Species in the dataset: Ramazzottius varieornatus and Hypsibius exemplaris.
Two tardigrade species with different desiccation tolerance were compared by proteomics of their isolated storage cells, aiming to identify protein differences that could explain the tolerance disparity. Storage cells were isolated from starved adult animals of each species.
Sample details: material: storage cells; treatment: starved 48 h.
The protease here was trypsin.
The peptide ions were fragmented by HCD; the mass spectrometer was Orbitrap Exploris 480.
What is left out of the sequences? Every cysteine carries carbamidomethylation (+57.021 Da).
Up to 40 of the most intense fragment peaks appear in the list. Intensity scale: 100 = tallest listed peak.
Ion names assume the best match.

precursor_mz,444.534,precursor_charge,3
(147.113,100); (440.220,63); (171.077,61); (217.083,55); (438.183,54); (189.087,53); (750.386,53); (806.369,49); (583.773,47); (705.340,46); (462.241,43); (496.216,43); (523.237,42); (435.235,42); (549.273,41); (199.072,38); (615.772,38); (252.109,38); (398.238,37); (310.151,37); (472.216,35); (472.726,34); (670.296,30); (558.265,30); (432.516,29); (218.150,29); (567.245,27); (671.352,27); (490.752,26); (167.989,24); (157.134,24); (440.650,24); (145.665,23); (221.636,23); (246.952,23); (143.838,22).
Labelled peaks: 147.113 = y1+, 189.087 = a2+, 199.072 = b2-H2O+, 217.083 = b2+, 310.151 = int ATH, 398.238 = y4-CH4SO+, 440.220 = y9-CH4SO++, 462.241 = y4+, 472.216 = y9++, 549.273 = y5+, 558.265 = y11++, 583.773 = y12-CH4SO++, 615.772 = y12++, 806.369 = y8+
Likeliest peptide: TDATHAADSPAM(+15.99)K [firm]
Modified residues: oxidation on M12 | Molecular formula: C53H86N16O22S | Calculated mass: 1330.5823 Da | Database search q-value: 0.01 | Taxon: Ramazzottius varieornatus | Neutral mass: 1330.580 Da